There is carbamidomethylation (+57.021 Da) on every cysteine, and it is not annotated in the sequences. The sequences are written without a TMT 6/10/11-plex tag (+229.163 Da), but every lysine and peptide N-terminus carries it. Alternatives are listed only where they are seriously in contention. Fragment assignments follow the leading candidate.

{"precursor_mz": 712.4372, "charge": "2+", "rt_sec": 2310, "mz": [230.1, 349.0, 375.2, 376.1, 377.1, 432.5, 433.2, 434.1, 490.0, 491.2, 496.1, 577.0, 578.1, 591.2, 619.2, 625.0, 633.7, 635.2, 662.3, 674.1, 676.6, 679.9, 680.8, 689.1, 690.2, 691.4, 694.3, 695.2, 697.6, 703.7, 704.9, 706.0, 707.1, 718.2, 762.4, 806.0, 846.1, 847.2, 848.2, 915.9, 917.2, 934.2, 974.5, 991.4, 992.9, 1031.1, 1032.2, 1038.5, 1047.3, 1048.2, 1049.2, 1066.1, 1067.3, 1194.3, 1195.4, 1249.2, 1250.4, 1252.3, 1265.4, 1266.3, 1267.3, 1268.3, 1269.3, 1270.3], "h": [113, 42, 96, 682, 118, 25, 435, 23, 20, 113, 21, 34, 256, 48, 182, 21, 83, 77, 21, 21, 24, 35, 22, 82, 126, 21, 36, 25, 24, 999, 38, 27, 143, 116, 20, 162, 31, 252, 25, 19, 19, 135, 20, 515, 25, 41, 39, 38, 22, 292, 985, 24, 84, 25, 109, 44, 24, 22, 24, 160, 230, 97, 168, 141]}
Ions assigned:
  376.1 y1
  433.2 y2
  762.4 y5
  1038.5 y7
  662.3 b3
  991.4 b6
  974.5 b6-NH3
  703.7 p-H2O++
  377.1 y1 iso1
  434.1 y2 iso1
Ranked matches:
1. RLYTLDGK: moderate

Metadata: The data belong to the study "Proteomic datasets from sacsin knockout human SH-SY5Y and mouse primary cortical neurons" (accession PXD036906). The sample was taken from Mus musculus. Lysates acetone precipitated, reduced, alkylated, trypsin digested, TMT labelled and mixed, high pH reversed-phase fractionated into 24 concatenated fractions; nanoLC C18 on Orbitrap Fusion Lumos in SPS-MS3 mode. enzyme=trypsin. Acquired with CID fragmentation. Fragment tolerance: 0.5 m/z.